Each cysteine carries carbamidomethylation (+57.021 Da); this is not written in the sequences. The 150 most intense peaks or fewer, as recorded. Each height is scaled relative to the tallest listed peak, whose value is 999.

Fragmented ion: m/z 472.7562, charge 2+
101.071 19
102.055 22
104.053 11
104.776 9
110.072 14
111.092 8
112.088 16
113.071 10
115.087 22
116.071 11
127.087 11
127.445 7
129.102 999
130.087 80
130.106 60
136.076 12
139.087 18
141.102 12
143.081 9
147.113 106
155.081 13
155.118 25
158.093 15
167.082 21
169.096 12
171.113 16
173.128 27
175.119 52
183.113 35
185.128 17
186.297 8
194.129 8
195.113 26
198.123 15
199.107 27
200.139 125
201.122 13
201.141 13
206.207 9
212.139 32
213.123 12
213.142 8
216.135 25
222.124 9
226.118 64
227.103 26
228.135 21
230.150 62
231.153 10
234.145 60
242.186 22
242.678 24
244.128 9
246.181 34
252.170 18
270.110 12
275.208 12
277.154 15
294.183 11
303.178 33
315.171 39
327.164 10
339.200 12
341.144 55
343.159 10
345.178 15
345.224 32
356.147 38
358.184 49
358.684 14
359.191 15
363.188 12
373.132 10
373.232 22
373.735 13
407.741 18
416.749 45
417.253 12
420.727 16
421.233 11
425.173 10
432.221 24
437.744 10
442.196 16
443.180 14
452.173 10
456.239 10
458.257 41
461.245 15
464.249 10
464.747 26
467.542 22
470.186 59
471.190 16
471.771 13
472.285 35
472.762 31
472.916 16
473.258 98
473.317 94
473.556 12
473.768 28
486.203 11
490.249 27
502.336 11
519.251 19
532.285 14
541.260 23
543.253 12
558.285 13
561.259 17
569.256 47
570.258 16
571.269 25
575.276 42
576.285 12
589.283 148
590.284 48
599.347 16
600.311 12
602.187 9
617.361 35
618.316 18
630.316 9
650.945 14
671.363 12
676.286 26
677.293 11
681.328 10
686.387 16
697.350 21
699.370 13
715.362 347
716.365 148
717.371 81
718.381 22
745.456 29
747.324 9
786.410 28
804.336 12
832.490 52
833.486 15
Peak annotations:
147.11  y1
246.18  y2
490.25  y4
715.36  y6
358.18  y6^2
230.15  b2
228.14  b4^2
129.10  y1-H2O
130.09  y1-NH3
697.35  y6-H2O
212.14  b2-H2O
213.12  b2-NH3
341.14  int(PQD)
470.19  int(PQDE)
569.26  int(PQDEV)
101.07  Imm-Q
102.06  Imm-E
130.11  y1-H2O 13C
213.14  b2-H2O 13C
231.15  b2 13C
358.68  y6^2 13C
471.19  int(PQDE) 13C
570.26  int(PQDEV) 13C
716.37  y6 13C
717.37  y6 13C2
718.38  y6 13C3
ID: TKPQDEVK
ID confidence: good, 90%
Chemical formula: C40H69N11O15
Monoisotopic mass: 943.4975 Da
Share of listed intensity explained: 48%
Bond coverage: 4 of 7
Protein: Mitogen-activated protein kinase kinase kinase 20 (MAP3K20, Q9NYL2)
Position in protein: 537-544
Precursor neutral mass: 943.498 Da
Order not shown by the fragments: T1-K2, P3-Q4, D5-E6

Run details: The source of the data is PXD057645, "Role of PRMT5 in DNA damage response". Sample from Homo sapiens. Proteolysis: trypsin. MS instrument: Orbitrap Exploris 240 | fragmentation: HCD.